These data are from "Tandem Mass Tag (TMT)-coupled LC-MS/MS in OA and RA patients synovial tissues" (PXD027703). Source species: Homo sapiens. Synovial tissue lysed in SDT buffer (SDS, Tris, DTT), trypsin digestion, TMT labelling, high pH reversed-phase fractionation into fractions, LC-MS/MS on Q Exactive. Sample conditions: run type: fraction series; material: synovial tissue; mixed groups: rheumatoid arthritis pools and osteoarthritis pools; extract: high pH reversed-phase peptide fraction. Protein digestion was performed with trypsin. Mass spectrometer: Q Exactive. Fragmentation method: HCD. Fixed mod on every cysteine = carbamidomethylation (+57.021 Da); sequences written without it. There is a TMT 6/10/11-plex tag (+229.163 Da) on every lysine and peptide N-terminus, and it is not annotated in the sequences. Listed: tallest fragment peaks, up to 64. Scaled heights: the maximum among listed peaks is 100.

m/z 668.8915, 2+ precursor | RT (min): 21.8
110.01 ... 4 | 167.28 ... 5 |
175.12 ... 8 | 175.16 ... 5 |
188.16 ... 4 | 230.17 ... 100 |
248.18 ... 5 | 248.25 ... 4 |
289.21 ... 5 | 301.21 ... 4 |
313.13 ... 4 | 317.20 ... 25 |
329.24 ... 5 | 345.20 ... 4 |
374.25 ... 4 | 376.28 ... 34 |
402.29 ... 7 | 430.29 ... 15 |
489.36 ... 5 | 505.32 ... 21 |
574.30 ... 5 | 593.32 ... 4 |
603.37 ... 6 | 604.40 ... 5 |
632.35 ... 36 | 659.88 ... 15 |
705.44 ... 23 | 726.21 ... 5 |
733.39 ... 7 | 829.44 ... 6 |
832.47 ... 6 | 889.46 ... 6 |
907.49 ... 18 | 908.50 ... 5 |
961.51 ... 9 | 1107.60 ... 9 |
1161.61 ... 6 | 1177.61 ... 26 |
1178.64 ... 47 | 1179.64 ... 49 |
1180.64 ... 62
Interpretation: SLSDTVEK
Posterior probability: 99%
Calculated monoisotopic mass: 1335.7651 Da; Precursor neutral mass: 1335.768 Da; Stretches of unproven order: S3-D4
Annotation: intact tag 230.17 | b4+ 632.35 | y1+ 376.28 | b1+ 317.20 | y4+ 705.44 | y2+ 505.32 | y6+ 907.49 | prec-H2O++ 659.88 | b2+ 430.29 | b7+ 961.51 | a2+ 402.29 | b5+ 733.39 | b6+ 832.47 | y3+ 604.40 | a1+ 289.21